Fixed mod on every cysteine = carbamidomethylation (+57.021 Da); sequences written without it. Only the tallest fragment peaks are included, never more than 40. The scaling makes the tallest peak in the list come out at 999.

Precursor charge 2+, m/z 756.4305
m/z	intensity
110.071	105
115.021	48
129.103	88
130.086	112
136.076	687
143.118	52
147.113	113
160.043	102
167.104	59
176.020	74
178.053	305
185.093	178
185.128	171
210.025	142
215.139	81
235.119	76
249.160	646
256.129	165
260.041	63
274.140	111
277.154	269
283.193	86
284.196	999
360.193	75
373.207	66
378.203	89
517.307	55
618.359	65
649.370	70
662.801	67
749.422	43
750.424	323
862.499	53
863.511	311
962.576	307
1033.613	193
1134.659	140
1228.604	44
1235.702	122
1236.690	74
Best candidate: YLTTAVITNK[Label:13C(6)15N(2)]DVR[Label:13C(6)15N(4)], 0.99
Mods: a heavy SILAC label on K10 and a heavy SILAC label on R13; Elemental formula: C54[13C]12H112N12[15N]6O21; Theoretical neutral mass: 1510.8474 Da; Mass error: -0.6 ppm; Backbone bonds with an ion: 9 of 12; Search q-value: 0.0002; Source protein: Eukaryotic translation initiation factor 3 subunit E (EIF3E, P60228); Position in protein: 256-268; Residues whose order the peaks leave open: Y1-L2, N9-D11
Peak identities:
110.071	105	?
115.021	48	?
129.103	88	?
130.086	112	?
136.076	687	immonium Y
143.118	52	?
147.113	113	?
160.043	102	?
167.104	59	?
176.020	74	?
178.053	305	?
185.093	178	?
185.128	171	y1
210.025	142	?
215.139	81	internal LT
235.119	76	?
249.160	646	a2
256.129	165	internal TTA-H2O
260.041	63	?
274.140	111	internal TTA
277.154	269	b2
283.193	86	?
284.196	999	y2
360.193	75	b3-H2O
373.207	66	internal TTAV
378.203	89	b3
517.307	55	y9++
618.359	65	y11++
649.370	70	y5
662.801	67	?
749.422	43	?
750.424	323	y6
862.499	53	?
863.511	311	y7
962.576	307	y8
1033.613	193	y9
1134.659	140	y10
1228.604	44	?
1235.702	122	y11
1236.690	74	?

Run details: Origin (species): Homo sapiens. The sample: strain: HEK293; material: cells; extract: streptavidin pulldown; silac mix: light naive cells vs heavy SBP-tagged eIF4A1-expressing cells. Cleaved with trypsin. Instrument = Q Exactive.